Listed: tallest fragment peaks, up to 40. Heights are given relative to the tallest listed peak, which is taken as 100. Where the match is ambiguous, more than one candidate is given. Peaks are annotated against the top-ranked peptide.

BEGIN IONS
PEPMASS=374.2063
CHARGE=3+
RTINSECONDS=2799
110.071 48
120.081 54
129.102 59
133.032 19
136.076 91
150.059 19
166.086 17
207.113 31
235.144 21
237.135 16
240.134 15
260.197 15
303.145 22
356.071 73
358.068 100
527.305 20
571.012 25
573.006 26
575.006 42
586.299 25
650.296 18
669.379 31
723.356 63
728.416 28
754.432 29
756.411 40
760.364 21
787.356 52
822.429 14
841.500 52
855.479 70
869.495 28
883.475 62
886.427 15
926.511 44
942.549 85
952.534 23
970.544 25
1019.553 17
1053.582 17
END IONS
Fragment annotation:
  260.197 y2 +KL
  1019.553 y8
  237.135 y4-NH3++
Match: TERIMTEKL
Match confidence: 0.90
Other contenders: none found
Modifications: none
Calculated monoisotopic mass: 1119.5958 Da
Precursor error: +1.1 ppm
Explained intensity: 3%
From protein: Exportin-1 (XPO1, O14980)
Taxon: Homo sapiens
Observed mass: 1119.597 Da

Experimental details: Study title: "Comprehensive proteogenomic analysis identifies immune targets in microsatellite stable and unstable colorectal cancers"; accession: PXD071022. The sample material stems from Homo sapiens. The sample: material: primary tumor tissue (large intestine); clinical group: colorectal adenocarcinoma; extract: HLA class I peptides (W6/32 immunoprecipitation). The peptides were not produced by a protease digestion step. Measured on Orbitrap Ascend.